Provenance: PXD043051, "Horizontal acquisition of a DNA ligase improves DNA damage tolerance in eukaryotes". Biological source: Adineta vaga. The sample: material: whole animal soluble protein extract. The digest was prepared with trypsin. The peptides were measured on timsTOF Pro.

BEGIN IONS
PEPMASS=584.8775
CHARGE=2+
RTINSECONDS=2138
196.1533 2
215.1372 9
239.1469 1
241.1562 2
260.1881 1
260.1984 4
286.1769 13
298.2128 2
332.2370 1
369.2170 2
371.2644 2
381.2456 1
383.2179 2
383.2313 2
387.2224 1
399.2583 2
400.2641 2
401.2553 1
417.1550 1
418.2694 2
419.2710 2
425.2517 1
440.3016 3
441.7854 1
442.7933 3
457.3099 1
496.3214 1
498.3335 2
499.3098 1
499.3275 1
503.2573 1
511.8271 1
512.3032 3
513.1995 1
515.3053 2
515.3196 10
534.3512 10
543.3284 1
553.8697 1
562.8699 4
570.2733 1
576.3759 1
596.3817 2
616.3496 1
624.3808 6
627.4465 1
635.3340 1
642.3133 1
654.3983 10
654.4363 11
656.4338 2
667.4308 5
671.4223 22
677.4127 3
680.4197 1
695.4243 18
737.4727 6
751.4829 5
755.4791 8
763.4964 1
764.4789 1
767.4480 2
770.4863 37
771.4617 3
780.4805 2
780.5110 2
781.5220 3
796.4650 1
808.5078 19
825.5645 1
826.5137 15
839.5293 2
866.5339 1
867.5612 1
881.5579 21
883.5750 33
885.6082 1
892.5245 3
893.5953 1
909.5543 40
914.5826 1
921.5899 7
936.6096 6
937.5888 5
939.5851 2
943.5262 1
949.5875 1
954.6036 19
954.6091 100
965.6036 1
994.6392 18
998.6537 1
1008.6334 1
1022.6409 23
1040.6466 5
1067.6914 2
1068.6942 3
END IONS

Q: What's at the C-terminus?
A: Lysine [K].

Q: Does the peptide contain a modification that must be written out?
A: No modifications to list.

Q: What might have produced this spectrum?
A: TLALVRPSALK
ID confidence: secure
Lower-ranked matches: -

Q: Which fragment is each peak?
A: 215.1372 [b2], 260.1984 [y2], 286.1769 [b3], 298.2128 [internal LAL], 369.2170 [internal PSAL], 371.2644 [a4], 381.2456 [b4-H2O], 399.2583 [b4], 418.2694 [y4], 440.3016 [internal ALVR], 498.3335 [b5], 511.8271 [b10²⁺], 515.3196 [y5], 534.3512 [y10²⁺], 654.3983 [y6-NH3], 654.4363 [b6], 671.4223 [y6], 751.4829 [b7], 770.4863 [y7], 866.5339 [y8-NH3], 881.5579 [a9], 883.5750 [y8], 892.5245 [b9-NH3], 909.5543 [b9], 936.6096 [y9-H2O], 937.5888 [y9-NH3], 954.6091 [y9], 994.6392 [a10], 1022.6409 [b10], 1067.6914 [y10], 1068.6942 [y10 isotope]

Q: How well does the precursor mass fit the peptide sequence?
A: Calculated m/z 584.8742 implies an error of +5.6 ppm.

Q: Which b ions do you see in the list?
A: b2, b3, b4, b5, b6, b7, b9 and b10.

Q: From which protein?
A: Nucleoside diphosphate kinase-like domain-containing protein (XAT740_LOCUS13641, A0A814HGV0, Adineta ricciae), residues 327 to 337; number of other genes with the same peptide: 1.

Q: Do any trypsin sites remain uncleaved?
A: It has none.